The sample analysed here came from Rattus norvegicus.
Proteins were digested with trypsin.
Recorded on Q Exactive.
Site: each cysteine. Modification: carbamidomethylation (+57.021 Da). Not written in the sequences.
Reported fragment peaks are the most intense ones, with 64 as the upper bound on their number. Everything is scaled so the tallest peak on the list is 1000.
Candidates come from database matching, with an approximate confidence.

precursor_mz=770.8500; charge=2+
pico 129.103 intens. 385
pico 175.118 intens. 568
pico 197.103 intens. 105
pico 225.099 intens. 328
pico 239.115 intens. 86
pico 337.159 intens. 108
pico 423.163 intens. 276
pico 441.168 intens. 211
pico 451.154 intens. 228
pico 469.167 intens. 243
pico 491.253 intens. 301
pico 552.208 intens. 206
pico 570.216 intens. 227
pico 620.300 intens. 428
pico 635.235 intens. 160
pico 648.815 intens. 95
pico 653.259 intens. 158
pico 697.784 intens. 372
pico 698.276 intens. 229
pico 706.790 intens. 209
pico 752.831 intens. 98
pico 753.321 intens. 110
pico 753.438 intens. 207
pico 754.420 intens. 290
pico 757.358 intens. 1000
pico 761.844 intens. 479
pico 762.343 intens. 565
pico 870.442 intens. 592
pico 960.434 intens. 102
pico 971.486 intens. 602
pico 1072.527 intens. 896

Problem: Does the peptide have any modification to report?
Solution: Negative.

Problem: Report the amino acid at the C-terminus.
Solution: R = arginine.

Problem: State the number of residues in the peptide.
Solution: Number of residues: 13.

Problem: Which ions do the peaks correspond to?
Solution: 175.118 = y1 | 491.253 = y4 | 620.300 = y5 | 757.358 = y6 | 870.442 = y7 | 971.486 = y8 | 1072.527 = y9 | 648.815 = y11^2+ | 469.167 = b4 | 570.216 = b5 | 451.154 = b4-H2O | 552.208 = b5-H2O | 653.259 = b6-H2O | 441.168 = a4 | 761.844 = prec-H2O^2+ | 762.343 = prec-NH3^2+ | 197.103 = int. SH-CO | 225.099 = int. SH | 239.115 = int. HT

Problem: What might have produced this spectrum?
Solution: EDSHTTLHETTNR
Reliability: 99%